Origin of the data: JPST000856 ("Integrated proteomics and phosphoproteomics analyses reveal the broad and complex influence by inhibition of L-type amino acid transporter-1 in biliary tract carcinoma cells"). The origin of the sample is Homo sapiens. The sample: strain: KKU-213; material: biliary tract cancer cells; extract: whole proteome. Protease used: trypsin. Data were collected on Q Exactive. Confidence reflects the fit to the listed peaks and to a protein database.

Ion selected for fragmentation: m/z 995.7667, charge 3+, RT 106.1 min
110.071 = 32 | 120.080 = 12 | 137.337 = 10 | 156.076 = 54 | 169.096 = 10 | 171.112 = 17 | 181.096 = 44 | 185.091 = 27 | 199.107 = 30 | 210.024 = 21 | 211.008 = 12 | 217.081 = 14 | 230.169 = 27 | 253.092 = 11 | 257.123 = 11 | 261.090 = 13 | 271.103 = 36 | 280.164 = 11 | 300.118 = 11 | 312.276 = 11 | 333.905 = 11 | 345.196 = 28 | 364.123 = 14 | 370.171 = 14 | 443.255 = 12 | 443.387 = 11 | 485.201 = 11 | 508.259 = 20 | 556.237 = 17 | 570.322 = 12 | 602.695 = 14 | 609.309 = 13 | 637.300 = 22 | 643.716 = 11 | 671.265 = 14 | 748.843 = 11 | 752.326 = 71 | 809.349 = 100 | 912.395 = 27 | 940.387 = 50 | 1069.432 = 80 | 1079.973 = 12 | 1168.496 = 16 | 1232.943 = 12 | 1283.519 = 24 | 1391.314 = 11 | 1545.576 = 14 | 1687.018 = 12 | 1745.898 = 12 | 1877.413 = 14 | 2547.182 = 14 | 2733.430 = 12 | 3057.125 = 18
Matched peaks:
imm H 110.071
imm F 120.080
y1 156.076
int VA 171.112
int TP-H2O 181.096
int TP 199.107
int DT 217.081
whole tag 230.169
y2-H2O 253.092
int AGQ 257.123
int ME 261.090
y2 271.103
b1 345.196
y3 370.171
y4 485.201
b2 508.259
y5 556.237
a3 609.309
b3 637.300
y6 671.265
b4 752.326
b5 809.349
a6 912.395
b6 940.387
b7 1069.432
b8 1168.496
b9 1283.519
Leading candidate: (+229.16)-DYEDGMEVDTTPTVAGQFEDADVDH (confidence 99%)
Mods: a TMT 6/10/11-plex tag on the N-terminus; Calculated mass: 2984.2708 Da; Intensity explained: 70%; Backbone bonds with an ion: 15 of 24; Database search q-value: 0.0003; Protein match: Methylosome subunit pICln (CLNS1A, P54105); Location: 213-237; Residues whose order the peaks leave open: T10-E19